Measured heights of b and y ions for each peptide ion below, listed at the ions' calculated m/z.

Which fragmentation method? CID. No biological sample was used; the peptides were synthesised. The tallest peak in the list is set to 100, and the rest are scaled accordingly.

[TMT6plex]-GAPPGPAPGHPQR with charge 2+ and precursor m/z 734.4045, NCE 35
287.192 14 b(1)
358.229 42 b(2)
400.230 16 y(3)
430.230 2 y(8)^2
455.282 7 b(3)
458.741 4 y(9)^2
507.267 8 y(10)^2
534.793 3 b(10)^2
537.289 3 y(4)
555.794 100 y(11)^2
591.312 3 y(12)^2
609.356 5 b(5)
647.349 3 b(12)^2
691.363 20 y(6)
706.409 4 b(6)
777.446 14 b(7)
859.453 7 y(8)
916.475 8 y(9)
931.520 5 b(9)
1013.528 16 y(10)
1068.579 16 b(10)
1110.580 86 y(11)
1181.617 5 y(12)
1293.690 7 b(12)

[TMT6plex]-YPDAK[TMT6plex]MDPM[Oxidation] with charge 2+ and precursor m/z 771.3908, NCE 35
263.106 1 y(2)
393.234 5 b(1)
582.828 2 b(6)^2
605.313 11 b(3)
640.341 100 b(7)^2
688.868 2 b(8)^2
937.468 6 y(6)
1149.548 4 y(8)
1279.676 4 b(7)

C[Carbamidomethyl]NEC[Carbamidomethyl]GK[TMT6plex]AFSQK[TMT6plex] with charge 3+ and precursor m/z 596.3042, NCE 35
252.671 2 y(2)^2
275.081 14 b(2)
296.187 4 y(3)^2
369.721 4 y(4)^2
376.276 54 y(1)
404.123 22 b(3)
405.240 6 y(5)^2
489.720 21 b(6)^2
504.334 44 y(2)
525.239 87 b(7)^2
564.154 47 b(4)
591.366 33 y(3)
612.379 55 y(7)^2
621.176 3 b(5)
642.289 24 b(9)^2
692.395 100 y(8)^2
706.318 16 b(10)^2
738.435 70 y(4)
756.916 65 y(9)^2
809.472 40 y(5)
813.937 5 y(10)^2
978.433 2 b(6)
1049.471 2 b(7)